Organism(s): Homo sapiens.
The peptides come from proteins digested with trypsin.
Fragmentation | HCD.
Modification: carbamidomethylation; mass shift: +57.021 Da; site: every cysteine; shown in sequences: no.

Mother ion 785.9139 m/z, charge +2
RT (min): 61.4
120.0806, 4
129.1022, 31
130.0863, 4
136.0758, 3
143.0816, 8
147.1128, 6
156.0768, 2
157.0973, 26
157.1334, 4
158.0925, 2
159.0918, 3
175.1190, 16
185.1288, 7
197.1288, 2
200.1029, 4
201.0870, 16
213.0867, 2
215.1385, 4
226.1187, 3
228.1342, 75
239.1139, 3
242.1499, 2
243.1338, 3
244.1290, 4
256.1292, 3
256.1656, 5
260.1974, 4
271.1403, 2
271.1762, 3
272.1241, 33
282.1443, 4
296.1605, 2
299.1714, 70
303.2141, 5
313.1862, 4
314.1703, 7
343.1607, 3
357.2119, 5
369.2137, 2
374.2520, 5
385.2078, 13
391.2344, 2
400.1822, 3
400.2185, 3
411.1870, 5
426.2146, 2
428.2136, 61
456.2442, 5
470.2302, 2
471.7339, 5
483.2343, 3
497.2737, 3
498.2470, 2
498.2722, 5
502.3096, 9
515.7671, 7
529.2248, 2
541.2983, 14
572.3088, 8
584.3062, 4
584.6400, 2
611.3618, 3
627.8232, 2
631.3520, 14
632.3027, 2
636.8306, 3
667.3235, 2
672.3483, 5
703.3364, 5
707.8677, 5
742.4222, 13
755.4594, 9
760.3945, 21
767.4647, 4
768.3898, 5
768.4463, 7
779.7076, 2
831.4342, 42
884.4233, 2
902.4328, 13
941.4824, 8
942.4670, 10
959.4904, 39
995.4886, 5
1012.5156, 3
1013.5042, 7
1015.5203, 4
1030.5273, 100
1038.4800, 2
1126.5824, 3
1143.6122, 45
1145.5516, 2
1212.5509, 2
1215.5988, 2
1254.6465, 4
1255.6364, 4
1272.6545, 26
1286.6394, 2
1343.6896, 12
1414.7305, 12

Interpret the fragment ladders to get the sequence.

Charge 2+ and m/z 785.9139 put the neutral mass of the precursor at 1569.813 Da.

The y ladder begins at 19.018 (water plus a proton) and is read from the C-terminus:
y1 147.1128: +128.0950 = K
y2 303.2141: +156.1013 = R
y3 374.2520: +71.0379 = A
y4 502.3096: +128.0576 = Q
y5 631.3520: +129.0424 = E
y6 760.3945: +129.0425 = E
y7 831.4342: +71.0397 = A
y8 959.4904: +128.0562 = Q
y9 1030.5273: +71.0369 = A
y10 1143.6122: +113.0849 = L/I
y11 1272.6545: +129.0423 = E
y12 1343.6896: +71.0351 = A
y13 1414.7305: +71.0409 = A
Remainder from the last y ion to MH+: 156.09 = a gap that could be R, or G + V

b series (read from the N-terminus; start 1.007, a proton):
b 157.0973: +156.0900 = a gap that could be R, or G + V
b 228.1342: +71.0369 = A
b 299.1714: +71.0372 = A
b 428.2136: +129.0422 = E
b 541.2983: +113.0847 = L/I

Sequence with mass gaps: <gap 156.0900>AAELAQAEEQARK. Leu and Ile weigh the same, so both are written L.

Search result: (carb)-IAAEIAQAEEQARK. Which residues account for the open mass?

The gap of 156.0900 is (carb)-I, calculated 156.090.
Whole peptide: calculated 1569.811 Da, measured 1569.813.

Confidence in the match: high
Ions assigned: y9 at 1030.5273, b2 at 228.1342, b3 at 299.1714, b4 at 428.2136, y10 at 1143.6122, y7 at 831.4342, y8 at 959.4904, int AAE at 272.1241, a1 at 129.1022, y11 at 1272.6545, b1 at 157.0973, y6 at 760.3945, int AE at 201.0870, b5 at 541.2983, y5 at 631.3520, int AAEI at 385.2078, y12 at 1343.6896, y13 at 1414.7305, y8-17 at 942.4670, y4 at 502.3096, int AA at 143.0816, y8-18 at 941.4824, y10^2 at 572.3088, y9-17 at 1013.5042, y9^2 at 515.7671, int IA at 185.1288, int AEI at 314.1703, y1 at 147.1128, y13^2 at 707.8677, y12^2 at 672.3483, y3 at 374.2520, y8-17^2 at 471.7339, y2 at 303.2141, int EI-28 at 215.1385, int AQ at 200.1029, y1-17 at 130.0863, y11-17 at 1255.6364, int IAQ at 313.1862, int IA-28 at 157.1334, y11-18 at 1254.6465, int EI at 243.1338, y10-17 at 1126.5824, a3 at 271.1762, a4 at 400.2185, y11^2 at 636.8306, int AQAE at 400.1822, y9-18 at 1012.5156, y11-18^2 at 627.8232, int AEI-18 at 296.1605, int AQA at 271.1403